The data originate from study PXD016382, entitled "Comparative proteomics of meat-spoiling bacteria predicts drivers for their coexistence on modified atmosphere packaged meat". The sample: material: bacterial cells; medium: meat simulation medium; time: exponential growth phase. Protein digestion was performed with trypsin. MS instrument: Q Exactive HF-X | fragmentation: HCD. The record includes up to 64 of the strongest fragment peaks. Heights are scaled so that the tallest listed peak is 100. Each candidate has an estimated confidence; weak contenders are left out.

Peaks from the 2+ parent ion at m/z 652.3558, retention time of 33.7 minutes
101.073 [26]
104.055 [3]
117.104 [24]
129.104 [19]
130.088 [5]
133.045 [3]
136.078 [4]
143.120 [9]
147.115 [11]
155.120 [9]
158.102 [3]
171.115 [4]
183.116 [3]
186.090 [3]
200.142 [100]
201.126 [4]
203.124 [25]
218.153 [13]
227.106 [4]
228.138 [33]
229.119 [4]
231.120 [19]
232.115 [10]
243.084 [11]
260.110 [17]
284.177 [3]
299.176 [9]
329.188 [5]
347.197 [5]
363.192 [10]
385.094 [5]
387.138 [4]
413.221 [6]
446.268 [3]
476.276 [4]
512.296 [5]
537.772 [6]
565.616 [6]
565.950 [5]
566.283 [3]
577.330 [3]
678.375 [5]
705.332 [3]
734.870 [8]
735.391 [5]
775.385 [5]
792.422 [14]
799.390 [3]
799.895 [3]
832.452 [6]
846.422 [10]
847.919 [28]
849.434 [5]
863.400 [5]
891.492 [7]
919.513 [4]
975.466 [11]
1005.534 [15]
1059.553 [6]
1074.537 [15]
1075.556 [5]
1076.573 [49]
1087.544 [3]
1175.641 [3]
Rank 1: [+57.0215]-AVANVNTTISEK
Certainty: favoured, 80%
Also possible: something unlisted [outside chance, 20%]
Fragment ions:
y1	147.115
y3	363.192
y4	476.276
y5	577.330
y6	678.375
y7	792.422
y8	891.492
y9	1005.534
y10	1076.573
y11	1175.641
b2	228.138
b3	299.176
b4	413.221
b5	512.296
y1-H2O	129.104
y1-NH3	130.088
y10-NH3	1059.553
a1	101.073
a2	200.142
internal VA-CO	143.120
internal VA	171.115
internal IS-H2O	183.116
internal AN	186.090
internal IS	201.126